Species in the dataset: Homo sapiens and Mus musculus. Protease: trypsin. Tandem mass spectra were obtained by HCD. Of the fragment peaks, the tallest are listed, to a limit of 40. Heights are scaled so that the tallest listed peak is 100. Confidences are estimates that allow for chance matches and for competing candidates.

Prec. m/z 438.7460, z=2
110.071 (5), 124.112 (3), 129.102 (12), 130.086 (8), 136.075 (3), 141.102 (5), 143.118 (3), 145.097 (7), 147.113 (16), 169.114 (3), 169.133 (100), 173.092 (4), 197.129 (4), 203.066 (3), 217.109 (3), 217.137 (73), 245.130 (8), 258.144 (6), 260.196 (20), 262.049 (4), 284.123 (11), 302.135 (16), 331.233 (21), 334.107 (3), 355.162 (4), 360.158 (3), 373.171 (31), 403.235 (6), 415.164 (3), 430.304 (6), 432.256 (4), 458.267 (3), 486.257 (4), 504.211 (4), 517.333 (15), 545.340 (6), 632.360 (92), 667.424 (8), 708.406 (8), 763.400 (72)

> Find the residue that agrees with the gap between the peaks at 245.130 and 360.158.
Peak-to-peak difference 115.028; matches aspartate (D), residue mass 115.027.

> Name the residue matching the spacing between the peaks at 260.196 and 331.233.
Here the gap is 71.037, a match for alanine (A) with its residue mass of 71.037.

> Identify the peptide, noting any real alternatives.
LMDSVALK
Confidence: 0.99

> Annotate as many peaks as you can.
129.102  y1-H2O
130.086  y1-NH3
147.113  y1
203.066  internal DS
217.137  a2
245.130  b2
258.144  internal SVA
260.196  y2
284.123  internal DSV-H2O
302.135  internal DSV
331.233  y3
334.107  internal MDS
360.158  b3
373.171  internal DSVA
430.304  y4
517.333  y5
632.360  y6
763.400  y7